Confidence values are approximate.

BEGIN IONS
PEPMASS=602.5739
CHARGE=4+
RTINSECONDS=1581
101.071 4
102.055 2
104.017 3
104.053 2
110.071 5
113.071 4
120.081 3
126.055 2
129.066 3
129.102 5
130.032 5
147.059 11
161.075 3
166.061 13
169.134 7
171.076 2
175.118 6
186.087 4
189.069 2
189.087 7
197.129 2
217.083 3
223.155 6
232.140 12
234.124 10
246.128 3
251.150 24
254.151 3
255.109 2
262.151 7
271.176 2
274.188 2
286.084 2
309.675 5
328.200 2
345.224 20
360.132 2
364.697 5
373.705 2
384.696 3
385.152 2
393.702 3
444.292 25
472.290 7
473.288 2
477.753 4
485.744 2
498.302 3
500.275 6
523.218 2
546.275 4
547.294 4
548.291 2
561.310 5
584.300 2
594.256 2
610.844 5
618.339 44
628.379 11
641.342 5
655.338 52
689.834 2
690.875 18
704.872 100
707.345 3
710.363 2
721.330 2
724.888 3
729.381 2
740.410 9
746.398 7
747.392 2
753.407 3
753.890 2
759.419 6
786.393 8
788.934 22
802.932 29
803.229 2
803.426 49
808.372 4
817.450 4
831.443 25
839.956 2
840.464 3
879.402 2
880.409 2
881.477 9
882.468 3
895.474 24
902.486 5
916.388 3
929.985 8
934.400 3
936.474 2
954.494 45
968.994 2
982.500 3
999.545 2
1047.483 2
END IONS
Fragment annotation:
- immonium Q, 101.071
- immonium E, 102.055
- immonium M, 104.053
- a2, 161.075
- internal PV-CO, 169.134
- y1, 175.118
- internal GQ, 186.087
- b2, 189.069
- internal DT-CO, 189.087
- internal PV, 197.129
- internal DT, 217.083
- y2, 232.140
- internal PVG, 254.151
- y5++, 309.675
- y3-NH3, 328.200
- y3, 345.224
- internal GQC(+71.04), 360.132
- y6++, 373.705
- y7-NH3++, 393.702
- y4, 444.292
- b9++, 485.744
- y9++, 500.275
- y5, 618.339
- b12++, 655.338
- b13++, 704.872
- y6-NH3, 729.381
- y20+++, 740.410
- y6, 746.398
- b14++, 753.407
- y7-NH3, 786.393
- y14-NH3++, 788.934
- b15++, 802.932
- y7, 803.426
- y15-NH3++, 817.450
- b16++, 831.443
- b17++, 895.474
- y8, 902.486
- b18++, 982.500
- y9, 999.545
Sequences that fit:
1) GMPVRDTGRPIEVPVGQC(+71.04)VLGR (0.90)
Chemical formula: C102H175N33O30S2
Calculated monoisotopic mass: 2406.2624 Da
Error: +1.7 ppm
Intensity explained: 62%
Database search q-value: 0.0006
Protein's organism: Akkermansia muciniphila
Neutral mass: 2406.266 Da
Order not shown by the fragments: G1-M2, P3-R9, P10-E12

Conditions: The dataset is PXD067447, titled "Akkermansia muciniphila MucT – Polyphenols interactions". Sample origin: Akkermansia muciniphila ATCC BAA-835. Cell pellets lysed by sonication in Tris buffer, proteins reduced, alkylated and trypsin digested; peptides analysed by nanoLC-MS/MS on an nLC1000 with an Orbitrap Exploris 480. Recorded for this sample: strain: MucT (ATCC BAA-835); material: cells; medium: basal medium; treatment: vehicle control; time: 12 h. Cleaved with trypsin. Run on Orbitrap Exploris 480, fragmented with HCD.